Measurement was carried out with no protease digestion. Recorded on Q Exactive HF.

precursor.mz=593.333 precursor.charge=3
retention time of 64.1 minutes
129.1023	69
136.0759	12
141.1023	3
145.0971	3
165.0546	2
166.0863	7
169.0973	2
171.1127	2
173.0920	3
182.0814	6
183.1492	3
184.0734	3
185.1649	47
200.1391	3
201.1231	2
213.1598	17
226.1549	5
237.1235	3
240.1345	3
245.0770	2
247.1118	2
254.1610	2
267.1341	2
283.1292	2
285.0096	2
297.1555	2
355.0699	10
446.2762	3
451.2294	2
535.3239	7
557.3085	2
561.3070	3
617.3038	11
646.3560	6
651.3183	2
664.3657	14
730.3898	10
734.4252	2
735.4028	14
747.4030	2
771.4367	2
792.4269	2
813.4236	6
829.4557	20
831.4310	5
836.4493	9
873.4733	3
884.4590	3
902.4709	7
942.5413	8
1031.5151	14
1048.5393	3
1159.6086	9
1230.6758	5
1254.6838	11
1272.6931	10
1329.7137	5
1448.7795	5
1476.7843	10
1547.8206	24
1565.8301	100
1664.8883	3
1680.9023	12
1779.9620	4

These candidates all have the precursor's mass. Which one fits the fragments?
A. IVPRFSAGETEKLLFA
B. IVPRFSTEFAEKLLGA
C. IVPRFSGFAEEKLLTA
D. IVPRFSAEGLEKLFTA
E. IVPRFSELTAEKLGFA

IVPRFSELTAEKLGFA, option E. In terms of matched b and y ions, the counts are 5 for A, 3 for B, 3 for C, 5 for D and 11 for E.

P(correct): 0.99
Annotated peaks: 145.0971 internal-TA-CO, 171.1127 internal-LG, 173.0920 internal-TA, 185.1649 a2, 213.1598 b2, 237.1235 y2, 254.1610 internal-PR, 446.2762 internal-KLGF, 535.3239 y5, 617.3038 internal-PRFSE, 646.3560 y6-H2O, 664.3657 y6, 730.3898 internal-PRFSEL, 735.4028 y7, 771.4367 b14^2, 829.4557 b7, 836.4493 y8, 942.5413 b8, 1547.8206 y14-H2O, 1565.8301 y14, 1664.8883 y15